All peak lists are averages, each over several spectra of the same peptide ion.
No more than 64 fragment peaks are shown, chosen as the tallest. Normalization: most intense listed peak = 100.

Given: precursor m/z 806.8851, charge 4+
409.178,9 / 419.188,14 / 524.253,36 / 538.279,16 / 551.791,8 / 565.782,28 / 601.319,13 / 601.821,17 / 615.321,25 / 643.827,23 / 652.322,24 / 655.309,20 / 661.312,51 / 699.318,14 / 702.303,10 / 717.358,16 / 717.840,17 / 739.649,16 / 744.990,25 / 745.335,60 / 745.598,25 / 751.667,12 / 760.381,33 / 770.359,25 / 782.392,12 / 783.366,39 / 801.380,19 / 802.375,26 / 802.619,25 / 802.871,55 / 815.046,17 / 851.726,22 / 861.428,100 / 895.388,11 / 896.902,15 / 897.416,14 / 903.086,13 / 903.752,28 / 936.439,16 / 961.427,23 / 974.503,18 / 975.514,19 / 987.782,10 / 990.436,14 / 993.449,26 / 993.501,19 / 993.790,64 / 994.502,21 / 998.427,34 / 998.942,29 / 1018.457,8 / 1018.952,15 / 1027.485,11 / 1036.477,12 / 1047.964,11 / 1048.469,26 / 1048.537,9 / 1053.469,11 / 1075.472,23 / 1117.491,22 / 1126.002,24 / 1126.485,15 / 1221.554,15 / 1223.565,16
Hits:
1. FVGDVHQPLHVGFQ[+0.9840]DDEGGNTITVHWYR, probability 99%
Modified residues: deamidation on Q14
Cleavages seen: 19 of 27
Residues the ladder does not order: F1-V2, G3-D4, P8-L9, Q14-D16, W26-R28
Explained peaks: y3 (524.253) | y4 (661.312) | y5 (760.381) | y6 (861.428) | y7 (974.503) | y8 2+ (538.279) | y11 2+ (652.322) | y17 2+ (998.427) | y18 2+ (1047.964) | y21 2+ (1221.554) | y23 3+ (903.086) | y26 3+ (993.449) | y26 4+ (745.335) | b4 (419.188) | b6 (655.309) | b7 (783.366) | b9 (993.501) | b10 2+ (565.782) | b11 2+ (615.321) | b12 2+ (643.827) | b13 2+ (717.358) | b16 2+ (896.902) | b17 2+ (961.427) | b19 2+ (1018.457) | b20 2+ (1075.472) | b21 2+ (1126.002) | b21-NH3 2+ (1117.491) | precursor-H2O 4+ (802.375) | precursor-NH3 4+ (802.619) | GDVH internal (409.178) | y26 4+ 13C (745.598) | precursor-NH3 4+ 13C (802.871) | b16 2+ 13C (897.416) | y7 13C (975.514) | y26 3+ 13C (993.790) | b9 13C (994.502) | y17 2+ 13C (998.942) | b19 2+ 13C (1018.952) | y18 2+ 13C (1048.469) | b21 2+ 13C (1126.485)

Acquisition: Species: Zea mays. How were the ions fragmented? By CID.